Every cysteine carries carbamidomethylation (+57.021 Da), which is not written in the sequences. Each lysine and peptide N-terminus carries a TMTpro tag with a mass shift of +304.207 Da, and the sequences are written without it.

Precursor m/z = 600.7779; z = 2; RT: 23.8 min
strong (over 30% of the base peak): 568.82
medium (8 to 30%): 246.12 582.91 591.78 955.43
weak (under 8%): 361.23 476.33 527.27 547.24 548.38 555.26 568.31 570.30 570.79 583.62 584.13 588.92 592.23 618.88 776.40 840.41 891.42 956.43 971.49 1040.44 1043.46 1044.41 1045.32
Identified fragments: 246.12 y2 +AR, 361.23 y3 +D, 840.41 b5, 955.43 b6 +D, 568.31 a3, 591.78 prec-H2O++, 956.43 b6 M+1
Interpretation: GM(ox)SEDDAR
Match confidence: high, 90%
Monoisotopic mass: 1199.5413 Da
Explained intensity: 27%
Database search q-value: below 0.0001
Source protein: Dephospho-CoA kinase (coaE, A0A291Q662)
Protein positions: 146-153
Protein's organism: Streptomyces formicae
Observed mass: 1199.541 Da
Order not shown by the fragments: G1-D5, A7-R8

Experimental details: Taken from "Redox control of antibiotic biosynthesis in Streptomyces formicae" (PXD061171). Organism(s): Streptomyces formicae. Conditions of this sample: material: whole-cell biomass; medium: SFM agar; time: 5 days growth. The protease here was trypsin. Fragment spectra were generated by CID and measured on Orbitrap Eclipse. The fragment scans are low resolution (about ±0.5 m/z).